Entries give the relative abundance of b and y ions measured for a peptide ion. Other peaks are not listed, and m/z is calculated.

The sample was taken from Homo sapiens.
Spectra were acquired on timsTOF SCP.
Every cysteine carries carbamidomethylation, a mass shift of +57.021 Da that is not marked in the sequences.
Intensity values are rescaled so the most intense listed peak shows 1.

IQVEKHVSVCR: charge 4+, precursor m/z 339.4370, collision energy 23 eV
m/z 242.150, RelativeIntensity 0.620, assignment b2
m/z 335.150, RelativeIntensity 0.480, assignment y2
m/z 341.218, RelativeIntensity 0.840, assignment b3
m/z 379.192, RelativeIntensity 1.000, assignment y6 2+
m/z 434.218, RelativeIntensity 0.210, assignment y3
m/z 521.250, RelativeIntensity 0.470, assignment y4
m/z 620.318, RelativeIntensity 0.670, assignment y5
m/z 621.325, RelativeIntensity 0.390, assignment y10 2+
m/z 757.377, RelativeIntensity 0.550, assignment y6

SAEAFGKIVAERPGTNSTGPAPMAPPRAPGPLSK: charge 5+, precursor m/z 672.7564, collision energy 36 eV
m/z 234.145, RelativeIntensity 0.090, assignment y2
m/z 288.119, RelativeIntensity 0.383, assignment b3
m/z 335.200, RelativeIntensity 0.090, assignment y7 2+
m/z 347.229, RelativeIntensity 0.148, assignment y3
m/z 359.156, RelativeIntensity 0.965, assignment b4
m/z 444.282, RelativeIntensity 0.193, assignment y4
m/z 452.250, RelativeIntensity 0.252, assignment b9 2+
m/z 461.777, RelativeIntensity 0.293, assignment y9 2+
m/z 487.769, RelativeIntensity 0.314, assignment b10 2+
m/z 501.303, RelativeIntensity 0.224, assignment y5
m/z 506.225, RelativeIntensity 0.162, assignment b5
m/z 510.303, RelativeIntensity 0.793, assignment y10 2+
m/z 545.822, RelativeIntensity 0.462, assignment y11 2+
m/z 552.290, RelativeIntensity 0.110, assignment b11 2+
m/z 563.246, RelativeIntensity 0.186, assignment b6
m/z 598.356, RelativeIntensity 0.362, assignment y6
m/z 611.342, RelativeIntensity 0.276, assignment y12 2+
m/z 630.341, RelativeIntensity 0.200, assignment b12 2+
m/z 659.869, RelativeIntensity 1.000, assignment y13 2+
m/z 691.341, RelativeIntensity 0.365, assignment b7
m/z 695.387, RelativeIntensity 0.642, assignment y14 2+
m/z 743.914, RelativeIntensity 0.314, assignment y15 2+
m/z 772.424, RelativeIntensity 0.324, assignment y16 2+
m/z 804.425, RelativeIntensity 0.117, assignment b8
m/z 814.923, RelativeIntensity 0.338, assignment b16 2+
m/z 825.494, RelativeIntensity 0.169, assignment y8
m/z 858.439, RelativeIntensity 0.259, assignment b17 2+
m/z 903.493, RelativeIntensity 0.031, assignment b9
m/z 922.547, RelativeIntensity 0.479, assignment y9
m/z 937.474, RelativeIntensity 0.203, assignment b19 2+
m/z 1019.600, RelativeIntensity 0.141, assignment y10
m/z 1090.637, RelativeIntensity 0.141, assignment y11
m/z 1103.573, RelativeIntensity 0.135, assignment b11
m/z 1221.677, RelativeIntensity 0.114, assignment y12
m/z 1229.137, RelativeIntensity 0.159, assignment y25 2+

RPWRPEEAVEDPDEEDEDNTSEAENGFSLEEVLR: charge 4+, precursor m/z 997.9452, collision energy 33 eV
m/z 288.203, RelativeIntensity 0.382, assignment y2
m/z 387.271, RelativeIntensity 0.520, assignment y3
m/z 496.774, RelativeIntensity 0.804, assignment y8 2+
m/z 516.314, RelativeIntensity 0.833, assignment y4
m/z 525.285, RelativeIntensity 0.676, assignment y9 2+
m/z 561.296, RelativeIntensity 0.402, assignment b9 2+
m/z 582.306, RelativeIntensity 0.588, assignment y10 2+
m/z 596.342, RelativeIntensity 0.363, assignment b4
m/z 625.817, RelativeIntensity 0.892, assignment b10 2+
m/z 645.357, RelativeIntensity 0.814, assignment y5
m/z 646.828, RelativeIntensity 0.824, assignment y11 2+
m/z 682.346, RelativeIntensity 0.706, assignment y12 2+
m/z 683.331, RelativeIntensity 0.520, assignment b11 2+
m/z 746.868, RelativeIntensity 0.971, assignment y13 2+
m/z 758.441, RelativeIntensity 0.343, assignment y6
m/z 789.371, RelativeIntensity 1.000, assignment b13 2+
m/z 845.473, RelativeIntensity 0.323, assignment y7
m/z 853.892, RelativeIntensity 0.255, assignment b14 2+
m/z 975.927, RelativeIntensity 0.343, assignment b16 2+
m/z 992.541, RelativeIntensity 0.255, assignment y8
m/z 1040.448, RelativeIntensity 0.549, assignment b17 2+
m/z 1097.962, RelativeIntensity 0.373, assignment b18 2+
m/z 1163.605, RelativeIntensity 0.490, assignment y10
m/z 1365.655, RelativeIntensity 0.265, assignment b11

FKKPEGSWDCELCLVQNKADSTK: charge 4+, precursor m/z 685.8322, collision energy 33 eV
m/z 248.160, RelativeIntensity 0.541, assignment y2
m/z 276.171, RelativeIntensity 0.548, assignment b2
m/z 335.193, RelativeIntensity 0.148, assignment y3
m/z 382.201, RelativeIntensity 0.067, assignment y7 2+
m/z 387.711, RelativeIntensity 0.645, assignment b7 2+
m/z 404.266, RelativeIntensity 0.667, assignment b3
m/z 446.230, RelativeIntensity 0.156, assignment y8 2+
m/z 450.219, RelativeIntensity 0.830, assignment y4
m/z 480.751, RelativeIntensity 0.407, assignment b8 2+
m/z 495.764, RelativeIntensity 0.704, assignment y9 2+
m/z 501.318, RelativeIntensity 0.452, assignment b4
m/z 521.257, RelativeIntensity 0.348, assignment y5
m/z 538.264, RelativeIntensity 1.000, assignment b9 2+
m/z 552.306, RelativeIntensity 0.252, assignment y10 2+
m/z 618.279, RelativeIntensity 0.563, assignment b10 2+
m/z 630.361, RelativeIntensity 0.141, assignment b5
m/z 632.322, RelativeIntensity 0.667, assignment y11 2+
m/z 649.352, RelativeIntensity 0.333, assignment y6
m/z 682.801, RelativeIntensity 0.459, assignment b11 2+
m/z 687.382, RelativeIntensity 0.467, assignment b6
m/z 688.864, RelativeIntensity 0.430, assignment y12 2+
m/z 739.343, RelativeIntensity 0.304, assignment b12 2+
m/z 753.385, RelativeIntensity 0.363, assignment y13 2+
m/z 763.394, RelativeIntensity 0.519, assignment y7
m/z 774.414, RelativeIntensity 0.096, assignment b7
m/z 819.358, RelativeIntensity 0.422, assignment b13 2+
m/z 833.400, RelativeIntensity 0.645, assignment y14 2+
m/z 890.914, RelativeIntensity 0.956, assignment y15 2+
m/z 891.453, RelativeIntensity 0.200, assignment y8
m/z 990.521, RelativeIntensity 0.244, assignment y9
m/z 1046.485, RelativeIntensity 0.148, assignment b17 2+
m/z 1075.521, RelativeIntensity 0.081, assignment b9
m/z 1103.605, RelativeIntensity 0.474, assignment y10

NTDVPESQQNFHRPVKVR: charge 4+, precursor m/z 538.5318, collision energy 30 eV
m/z 299.705, RelativeIntensity 0.329, assignment y5 2+
m/z 331.125, RelativeIntensity 1.000, assignment b3
m/z 402.282, RelativeIntensity 0.436, assignment y3
m/z 430.193, RelativeIntensity 0.409, assignment b4
m/z 446.285, RelativeIntensity 0.570, assignment y7 2+
m/z 519.820, RelativeIntensity 0.597, assignment y8 2+
m/z 576.841, RelativeIntensity 0.356, assignment y9 2+
m/z 598.404, RelativeIntensity 0.443, assignment y5
m/z 640.870, RelativeIntensity 0.060, assignment y10 2+
m/z 748.416, RelativeIntensity 0.255, assignment y12 2+
m/z 812.937, RelativeIntensity 0.543, assignment y13 2+

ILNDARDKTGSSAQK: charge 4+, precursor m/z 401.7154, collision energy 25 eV
m/z 341.218, RelativeIntensity 0.454, assignment b3
m/z 433.241, RelativeIntensity 0.333, assignment y4
m/z 456.245, RelativeIntensity 0.454, assignment b4
m/z 574.805, RelativeIntensity 0.667, assignment y11 2+
m/z 577.294, RelativeIntensity 1.000, assignment y6
m/z 586.307, RelativeIntensity 0.583, assignment b11 2+
m/z 678.342, RelativeIntensity 0.259, assignment y7
m/z 689.339, RelativeIntensity 0.454, assignment y13 2+
m/z 806.437, RelativeIntensity 0.167, assignment y8

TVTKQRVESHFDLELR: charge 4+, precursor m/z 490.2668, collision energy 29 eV
m/z 288.203, RelativeIntensity 1.000, assignment y2
m/z 417.246, RelativeIntensity 0.841, assignment y3
m/z 430.266, RelativeIntensity 0.324, assignment b4
m/z 465.246, RelativeIntensity 0.517, assignment y7 2+
m/z 508.762, RelativeIntensity 0.341, assignment y8 2+
m/z 515.288, RelativeIntensity 0.318, assignment b9 2+
m/z 530.330, RelativeIntensity 0.909, assignment y4
m/z 583.817, RelativeIntensity 0.159, assignment b10 2+
m/z 622.817, RelativeIntensity 0.347, assignment y10 2+
m/z 645.357, RelativeIntensity 0.483, assignment y5
m/z 657.352, RelativeIntensity 0.216, assignment b11 2+
m/z 714.426, RelativeIntensity 0.233, assignment b6
m/z 764.897, RelativeIntensity 0.324, assignment y12 2+
m/z 771.407, RelativeIntensity 0.153, assignment b13 2+
m/z 792.425, RelativeIntensity 0.438, assignment y6
m/z 828.944, RelativeIntensity 0.250, assignment y13 2+
m/z 879.468, RelativeIntensity 0.216, assignment y14 2+
m/z 929.484, RelativeIntensity 0.602, assignment y7
m/z 942.537, RelativeIntensity 0.051, assignment b8
m/z 1016.516, RelativeIntensity 0.170, assignment y8
m/z 1029.569, RelativeIntensity 0.284, assignment b9

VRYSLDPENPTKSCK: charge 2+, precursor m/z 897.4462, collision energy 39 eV
m/z 394.175, RelativeIntensity 0.672, assignment y3
m/z 522.270, RelativeIntensity 1.000, assignment y4
m/z 720.371, RelativeIntensity 0.507, assignment y6
m/z 734.383, RelativeIntensity 0.806, assignment b6
m/z 834.414, RelativeIntensity 0.746, assignment y7
m/z 960.479, RelativeIntensity 0.791, assignment b8

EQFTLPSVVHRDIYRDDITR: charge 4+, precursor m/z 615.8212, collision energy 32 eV
m/z 258.108, RelativeIntensity 0.489, assignment b2
m/z 276.167, RelativeIntensity 1.000, assignment y2
m/z 389.251, RelativeIntensity 0.542, assignment y3
m/z 405.177, RelativeIntensity 0.553, assignment b3
m/z 504.278, RelativeIntensity 0.617, assignment y4
m/z 526.280, RelativeIntensity 0.873, assignment y8 2+
m/z 583.794, RelativeIntensity 0.745, assignment y9 2+
m/z 716.361, RelativeIntensity 0.106, assignment b6
m/z 872.958, RelativeIntensity 0.287, assignment y14 2+
m/z 921.484, RelativeIntensity 0.776, assignment y15 2+
m/z 921.487, RelativeIntensity 0.383, assignment b15 2+

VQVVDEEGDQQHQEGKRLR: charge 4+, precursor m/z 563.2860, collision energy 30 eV
m/z 228.134, RelativeIntensity 1.000, assignment b2
m/z 315.214, RelativeIntensity 0.397, assignment y5 2+
m/z 327.203, RelativeIntensity 0.068, assignment b3
m/z 379.735, RelativeIntensity 0.366, assignment y6 2+
m/z 443.764, RelativeIntensity 0.155, assignment y7 2+
m/z 512.294, RelativeIntensity 0.441, assignment y8 2+
m/z 541.298, RelativeIntensity 0.385, assignment b5
m/z 576.323, RelativeIntensity 0.950, assignment y9 2+
m/z 629.421, RelativeIntensity 0.056, assignment y5
m/z 640.353, RelativeIntensity 0.410, assignment y10 2+
m/z 697.866, RelativeIntensity 0.248, assignment y11 2+
m/z 726.377, RelativeIntensity 0.534, assignment y12 2+
m/z 790.898, RelativeIntensity 0.478, assignment y13 2+
m/z 855.419, RelativeIntensity 0.801, assignment y14 2+
m/z 912.933, RelativeIntensity 0.907, assignment y15 2+
m/z 962.467, RelativeIntensity 0.366, assignment y16 2+

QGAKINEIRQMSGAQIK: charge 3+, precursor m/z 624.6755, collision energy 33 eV
m/z 257.124, RelativeIntensity 0.618, assignment b3
m/z 260.197, RelativeIntensity 0.527, assignment y2
m/z 385.219, RelativeIntensity 0.255, assignment b4
m/z 459.293, RelativeIntensity 0.563, assignment y4
m/z 498.303, RelativeIntensity 0.563, assignment b5
m/z 505.791, RelativeIntensity 0.718, assignment b9 2+
m/z 516.314, RelativeIntensity 0.664, assignment y5
m/z 566.319, RelativeIntensity 0.618, assignment y10 2+
m/z 603.346, RelativeIntensity 0.436, assignment y6
m/z 612.346, RelativeIntensity 0.518, assignment b6
m/z 635.340, RelativeIntensity 0.455, assignment b11 2+
m/z 678.856, RelativeIntensity 0.327, assignment b12 2+
m/z 687.862, RelativeIntensity 0.500, assignment y12 2+
m/z 707.367, RelativeIntensity 0.536, assignment b13 2+
m/z 734.387, RelativeIntensity 0.482, assignment y7
m/z 741.389, RelativeIntensity 0.446, assignment b7
m/z 742.886, RelativeIntensity 0.200, assignment b14 2+
m/z 744.404, RelativeIntensity 1.000, assignment y13 2+
m/z 806.915, RelativeIntensity 0.782, assignment b15 2+
m/z 808.451, RelativeIntensity 0.754, assignment y14 2+
m/z 843.970, RelativeIntensity 0.500, assignment y15 2+
m/z 862.445, RelativeIntensity 0.173, assignment y8
m/z 863.457, RelativeIntensity 0.582, assignment b16 2+
m/z 872.480, RelativeIntensity 0.255, assignment y16 2+
m/z 1010.574, RelativeIntensity 0.082, assignment b9